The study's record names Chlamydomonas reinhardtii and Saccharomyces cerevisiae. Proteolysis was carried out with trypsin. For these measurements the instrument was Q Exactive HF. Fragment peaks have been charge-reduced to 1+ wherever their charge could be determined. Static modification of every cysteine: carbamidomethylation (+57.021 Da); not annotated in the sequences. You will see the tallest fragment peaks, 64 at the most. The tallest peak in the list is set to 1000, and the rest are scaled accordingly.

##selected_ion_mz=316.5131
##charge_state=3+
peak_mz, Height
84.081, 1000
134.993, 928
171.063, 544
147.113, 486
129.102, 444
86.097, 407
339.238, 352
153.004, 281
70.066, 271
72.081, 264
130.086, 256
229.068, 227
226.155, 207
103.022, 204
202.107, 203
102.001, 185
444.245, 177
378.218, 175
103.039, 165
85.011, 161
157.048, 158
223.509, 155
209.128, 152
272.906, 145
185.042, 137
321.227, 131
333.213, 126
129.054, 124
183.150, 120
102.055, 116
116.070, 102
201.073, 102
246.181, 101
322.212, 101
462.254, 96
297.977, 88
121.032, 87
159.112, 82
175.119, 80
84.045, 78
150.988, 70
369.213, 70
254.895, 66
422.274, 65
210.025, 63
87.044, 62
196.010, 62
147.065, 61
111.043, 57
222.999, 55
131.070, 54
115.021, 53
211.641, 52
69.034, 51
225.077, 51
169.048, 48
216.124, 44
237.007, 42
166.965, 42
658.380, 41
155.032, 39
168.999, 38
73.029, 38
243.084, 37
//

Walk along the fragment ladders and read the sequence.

The precursor ion at m/z 316.5131 carries charge 3+, so its neutral mass is 946.517 Da.

y series, reading in from the C-terminus, initial value water plus a proton (19.018):
y1 147.113: +128.095 = K
y2 246.181: +99.068 = V
y3 333.213: +87.032 = S
y4 462.254: +129.041 = E
The last y ion falls 485.27 short of MH+, which corresponds to a stretch that the mass alone does not identify

b ions, from the N-terminus, starting at a proton (1.007):
b2 226.155: +225.148 = possibly K + P
b3 339.238: +113.083 = L/I

Between the cleavages of b 339.238 and y 462.254, by the precursor mass: 147.04 = M(+15.99)

So far the sequence reads <gap 225.148>LM[Oxidation]ESVK, with masses in place of the unread parts. I and L are not distinguished.

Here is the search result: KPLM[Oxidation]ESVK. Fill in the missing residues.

- KP: calculated 225.148, observed 225.148
Peptide mass: 946.516 Da (calculated).

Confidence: 0.99
Annotation:
ion	m/z
y1	147.113
y2	246.181
y3	333.213
y4	462.254
b2	226.155
b3	339.238
y1-H2O	129.102
y1-NH3	130.086
y4-H2O	444.245
y6-CH4SO	658.380
b2-NH3	209.128
b3-H2O	321.227
b3-NH3	322.212
b4-CH4SO	422.274
immonium P	70.066
immonium V	72.081
immonium E-H2O	84.045
immonium K-NH3	84.081
immonium L/I	86.097
immonium E	102.055